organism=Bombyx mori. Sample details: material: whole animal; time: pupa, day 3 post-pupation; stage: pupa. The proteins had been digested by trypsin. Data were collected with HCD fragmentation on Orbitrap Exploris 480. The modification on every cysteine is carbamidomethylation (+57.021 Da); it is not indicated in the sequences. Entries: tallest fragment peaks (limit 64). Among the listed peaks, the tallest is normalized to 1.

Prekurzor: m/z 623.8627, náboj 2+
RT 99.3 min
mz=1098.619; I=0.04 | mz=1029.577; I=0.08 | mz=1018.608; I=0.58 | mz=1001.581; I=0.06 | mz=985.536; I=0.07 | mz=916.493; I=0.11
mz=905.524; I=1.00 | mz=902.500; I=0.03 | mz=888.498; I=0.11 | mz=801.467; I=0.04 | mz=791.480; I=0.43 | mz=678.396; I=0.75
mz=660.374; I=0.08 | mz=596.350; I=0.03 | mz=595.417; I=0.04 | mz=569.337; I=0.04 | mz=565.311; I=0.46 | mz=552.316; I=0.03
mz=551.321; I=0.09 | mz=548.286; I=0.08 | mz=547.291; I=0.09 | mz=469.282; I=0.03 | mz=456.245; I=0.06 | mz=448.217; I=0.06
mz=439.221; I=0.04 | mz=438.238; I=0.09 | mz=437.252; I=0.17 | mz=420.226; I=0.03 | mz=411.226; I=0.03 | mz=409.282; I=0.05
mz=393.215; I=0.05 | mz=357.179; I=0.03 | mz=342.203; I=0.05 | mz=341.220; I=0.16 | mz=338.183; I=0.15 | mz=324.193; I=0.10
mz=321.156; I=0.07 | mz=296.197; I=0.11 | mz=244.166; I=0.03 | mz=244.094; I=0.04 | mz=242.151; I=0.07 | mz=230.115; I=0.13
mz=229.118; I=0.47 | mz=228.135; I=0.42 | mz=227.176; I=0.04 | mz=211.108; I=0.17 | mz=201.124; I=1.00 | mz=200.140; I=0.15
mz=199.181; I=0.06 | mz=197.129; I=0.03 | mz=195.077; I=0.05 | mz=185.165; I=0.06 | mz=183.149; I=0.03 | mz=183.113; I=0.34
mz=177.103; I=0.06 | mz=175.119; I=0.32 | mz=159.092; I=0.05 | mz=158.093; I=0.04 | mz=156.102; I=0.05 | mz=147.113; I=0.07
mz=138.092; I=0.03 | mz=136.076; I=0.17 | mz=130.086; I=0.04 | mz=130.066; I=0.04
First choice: EVINLLQVYR
How sure: 99%
PTMs: none; Molecular formula: C57H95N15O16; Theoretical neutral mass: 1245.7081 Da; Error: +2.2 ppm; Bonds covered: 8 of 9; Protein: Tumor susceptibility gene 101 protein (A0A8R1WI02); Position in protein: 24-33; Residues the ladder does not order: E1-V2
Annotation: 905.524 [y7], 201.124 [a2], 678.396 [y5], 1018.608 [y8], 229.118 [b2], 565.311 [y4], 791.480 [y6], 228.135 [int IN], 175.119 [y1], 437.252 [y3], 211.108 [b2-H2O], 136.076 [immonium Y], 341.220 [int INL], 338.183 [y2], 200.140 [int IN-CO], 888.498 [y7-NH3], 324.193 [b3-H2O], 551.321 [b5-H2O], 438.238 [b4-H2O], 548.286 [y4-NH3], 242.151 [int LQ], 321.156 [y2-NH3], 1001.581 [y8-NH3], 456.245 [b4], 199.181 [int LL-CO], 342.203 [b3], 158.093 [y1-NH3], 439.221 [b4-NH3], 227.176 [int LL], 420.226 [y3-NH3], 469.282 [int NLLQ]